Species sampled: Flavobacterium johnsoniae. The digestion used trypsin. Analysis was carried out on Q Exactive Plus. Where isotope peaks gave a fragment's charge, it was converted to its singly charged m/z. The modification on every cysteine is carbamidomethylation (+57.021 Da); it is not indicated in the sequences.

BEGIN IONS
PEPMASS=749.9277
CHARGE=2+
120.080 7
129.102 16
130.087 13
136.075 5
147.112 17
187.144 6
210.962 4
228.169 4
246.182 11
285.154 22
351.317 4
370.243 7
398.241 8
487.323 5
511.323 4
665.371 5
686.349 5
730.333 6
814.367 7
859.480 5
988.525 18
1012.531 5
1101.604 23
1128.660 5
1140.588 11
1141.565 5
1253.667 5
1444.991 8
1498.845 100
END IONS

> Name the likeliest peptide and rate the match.
IGNLLEKEDQIVK, probability 0.99

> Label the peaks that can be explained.
147.112 y1; 246.182 y2; 487.323 y4; 859.480 y7; 988.525 y8; 1101.604 y9; 285.154 b3; 398.241 b4; 511.323 b5; 1012.531 b9; 1140.588 b10; 1253.667 b11; 129.102 y1-H2O; 130.087 y1-NH3; 228.169 y2-H2O; 370.243 a4; 1498.845 prec

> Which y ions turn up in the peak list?
y1, y2, y4, y7, y8 and y9.

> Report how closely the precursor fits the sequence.
Computed m/z 749.9274, giving +0.4 ppm error.

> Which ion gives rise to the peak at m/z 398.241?
The m/z 398.241 peak is b4, meaning the first 4 residues (IGNL), charge 1+.